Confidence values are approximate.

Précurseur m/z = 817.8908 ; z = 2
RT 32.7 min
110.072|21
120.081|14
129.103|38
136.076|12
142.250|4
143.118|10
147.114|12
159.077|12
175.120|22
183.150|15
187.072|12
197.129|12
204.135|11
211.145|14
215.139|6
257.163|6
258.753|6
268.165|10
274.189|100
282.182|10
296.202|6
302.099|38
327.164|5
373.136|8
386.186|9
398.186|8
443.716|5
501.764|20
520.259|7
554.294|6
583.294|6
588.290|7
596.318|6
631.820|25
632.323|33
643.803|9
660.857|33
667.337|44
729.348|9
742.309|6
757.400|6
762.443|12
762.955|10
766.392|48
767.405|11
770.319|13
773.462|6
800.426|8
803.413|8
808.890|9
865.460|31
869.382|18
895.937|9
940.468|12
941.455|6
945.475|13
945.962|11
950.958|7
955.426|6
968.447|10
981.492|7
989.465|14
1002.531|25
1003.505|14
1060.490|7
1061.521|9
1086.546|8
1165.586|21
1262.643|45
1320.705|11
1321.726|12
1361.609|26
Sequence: DADAPYHVVFMDVR
Conf.: very high, 99%
Formula: C73H107N19O22S
Theoretical neutral mass: 1633.7559 Da
Error: +6.8 ppm
Intensity explained: 59%
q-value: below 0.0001
Protein match: Sensory/regulatory protein RpfC (C3Y92_03195, A0A4P6HYA0)
Location: 585-598
Residues whose order the peaks leave open: D1-A2, M11-D12
Assignments:
- 274.19: y2
- 766.39: y6
- 1262.64: y10
- 667.34: y11++
- 302.10: b3
- 632.32: y10++ isotope
- 865.46: y7
- 1361.61: b12
- 1002.53: y8
- 631.82: y10++
- 175.12: y1
- 110.07: imm. H
- 1165.59: y9
- 501.76: y8++
- 869.38: b8
- 120.08: imm. F
- 770.32: b7
- 136.08: imm. Y
- 159.08: a2
- 187.07: b2
- 968.45: b9
- 808.89: precursor-H2O++
- 398.19: PYH internal
- 373.14: b4
- 520.26: y4
- 596.32: PYHVV internal
- 583.29: y9++
- 257.16: y2-NH3

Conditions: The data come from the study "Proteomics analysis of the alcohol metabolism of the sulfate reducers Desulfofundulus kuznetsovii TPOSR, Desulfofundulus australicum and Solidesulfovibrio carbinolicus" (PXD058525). Sample conditions: material: cells; genotype: wild type; treatment: electron donor: methanol; dose: 20 mM; medium: sulfate basal medium with cobalt and vitamin B12; time: mid-exponential phase. The protein sample was treated with trypsin for digestion. The mass spectrometer used was Orbitrap Exploris 480, with HCD as the fragmentation method.